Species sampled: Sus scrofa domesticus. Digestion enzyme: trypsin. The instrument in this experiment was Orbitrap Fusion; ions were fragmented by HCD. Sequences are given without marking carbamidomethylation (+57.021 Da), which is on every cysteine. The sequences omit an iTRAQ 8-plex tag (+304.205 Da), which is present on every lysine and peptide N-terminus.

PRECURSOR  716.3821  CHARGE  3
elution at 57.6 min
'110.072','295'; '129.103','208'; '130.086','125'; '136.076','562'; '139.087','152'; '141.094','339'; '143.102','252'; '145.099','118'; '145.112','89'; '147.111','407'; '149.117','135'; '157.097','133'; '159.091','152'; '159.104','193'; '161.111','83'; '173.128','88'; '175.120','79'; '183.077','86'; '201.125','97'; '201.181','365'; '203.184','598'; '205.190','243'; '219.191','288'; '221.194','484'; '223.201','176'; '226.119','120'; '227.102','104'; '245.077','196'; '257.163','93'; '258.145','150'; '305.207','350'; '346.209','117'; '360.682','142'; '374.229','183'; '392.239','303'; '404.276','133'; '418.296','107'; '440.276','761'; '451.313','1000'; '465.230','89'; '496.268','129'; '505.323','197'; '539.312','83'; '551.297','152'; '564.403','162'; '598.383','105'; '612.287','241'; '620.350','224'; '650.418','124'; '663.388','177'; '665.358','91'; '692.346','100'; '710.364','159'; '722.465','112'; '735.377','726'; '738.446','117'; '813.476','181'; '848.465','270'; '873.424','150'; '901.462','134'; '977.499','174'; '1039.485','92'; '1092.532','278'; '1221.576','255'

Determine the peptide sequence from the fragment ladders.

The precursor ion at m/z 716.3821 carries charge 3+, so its neutral mass is 2146.124 Da.

With water plus a proton (19.018) as the starting point, the y ladder from the C-terminus reads:
y1 451.313: +432.295 = K(+304.21)
y3 650.418: +199.105 = maybe A + Q; order not shown
y4 813.476: +163.058 = Y
Between the last y ion and the whole peptide (MH+): 1333.66 = an unassigned stretch

The b-ion series, read from the N-terminus, with a start of 1.007 (one proton):
b1 392.239: +391.232 = S with the terminal +304.21
b2 505.323: +113.084 = L/I
b3 620.350: +115.027 = D
b4 735.377: +115.027 = D
b5 848.465: +113.088 = L/I
b6 977.499: +129.034 = E
b7 1092.532: +115.033 = D
b8 1221.576: +129.044 = E

The complement of y 813.476 lies 113.09 from b 1221.576: L/I

So far the sequence reads SLDDLEDELY[199.105]K, with masses in place of the unread parts. Each L may be isoleucine.

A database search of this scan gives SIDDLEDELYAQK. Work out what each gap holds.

199.105: AQ, 199.096 by calculation
Its calculated mass is 2146.126 Da, and the precursor gives 2146.124.

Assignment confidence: firm, 99%
Peak assignments:
451.31 → y1
650.42 → y3
813.48 → y4
392.24 → b1
505.32 → b2
620.35 → b3
735.38 → b4
848.47 → b5
977.50 → b6
1092.53 → b7
1221.58 → b8
710.36 → parent-H2O+++
136.08 → immonium Y